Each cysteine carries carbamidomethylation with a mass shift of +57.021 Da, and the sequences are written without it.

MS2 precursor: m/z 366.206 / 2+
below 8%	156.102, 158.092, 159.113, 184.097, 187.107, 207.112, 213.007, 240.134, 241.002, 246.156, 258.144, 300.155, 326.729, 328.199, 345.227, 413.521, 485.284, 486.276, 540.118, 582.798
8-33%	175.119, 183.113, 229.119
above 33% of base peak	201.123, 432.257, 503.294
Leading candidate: DLASVAR (98%)
PTMs: none
Formula: C30H54N10O11
Theoretical neutral mass: 730.3974 Da
Intensity explained: 89%
Cleavages seen: 5 of 6
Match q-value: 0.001
Measured neutral mass: 730.397 Da
Assigned peaks:
y1-NH3+: 158.09
int(SV-CO): 159.11
y1+: 175.12
int(SV): 187.11
a2+: 201.12
b2+: 229.12
int(ASV-H2O): 240.13
y2+: 246.16
int(ASV): 258.14
b3+: 300.16
y3-NH3+: 328.20
y3+: 345.23
y4+: 432.26
y5-H2O+: 485.28
y5+: 503.29

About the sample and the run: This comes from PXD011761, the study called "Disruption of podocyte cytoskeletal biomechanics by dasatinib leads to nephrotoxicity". The biological material was derived from Mus musculus. The sample: strain: conditionally immortalized mouse podocyte line; material: differentiated podocytes (cultured cells); treatment: dasatinib; dose: 2 µM; time: 1 h treatment; extract: phosphotyrosine immunoprecipitation, in-gel trypsin digest. Protease for the digest: trypsin. What were the spectra measured on? Q Exactive.